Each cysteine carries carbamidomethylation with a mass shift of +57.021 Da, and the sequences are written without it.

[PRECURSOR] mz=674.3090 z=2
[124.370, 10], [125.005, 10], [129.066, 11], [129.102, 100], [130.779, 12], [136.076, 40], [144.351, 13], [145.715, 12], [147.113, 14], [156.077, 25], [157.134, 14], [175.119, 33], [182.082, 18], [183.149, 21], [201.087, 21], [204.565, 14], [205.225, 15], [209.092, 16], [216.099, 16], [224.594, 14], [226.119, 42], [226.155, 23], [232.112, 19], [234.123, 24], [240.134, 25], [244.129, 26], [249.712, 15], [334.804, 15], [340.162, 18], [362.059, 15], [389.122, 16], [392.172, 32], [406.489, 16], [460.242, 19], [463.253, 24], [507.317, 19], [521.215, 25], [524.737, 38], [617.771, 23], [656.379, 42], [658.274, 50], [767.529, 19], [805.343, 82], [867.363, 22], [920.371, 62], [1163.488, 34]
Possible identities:
1. LADKDFHEGCR, confident
Mods: only the fixed ones | Chemical formula: C56H86N18O19S | Theoretical neutral mass: 1346.6037 Da | Explained intensity: 33% | Cleavages seen: 9 of 10 | Source protein: 3-hydroxyisobutyryl-CoA hydrolase, mitochondrial (hach-1, Q19278) | Observed mass: 1346.603 Da | Order not shown by the fragments: G9-C10
Ion assignments: 805.343: y6 | 920.371: y7 | 658.274: y5 | 524.737: y8++ | 1163.488: y9 | 175.119: y1 | 392.172: y3 | 521.215: y4 | 617.771: y10++ | 157.134: a2

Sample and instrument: Source organism: Caenorhabditis elegans. Digestion of the proteins employed chymotrypsin.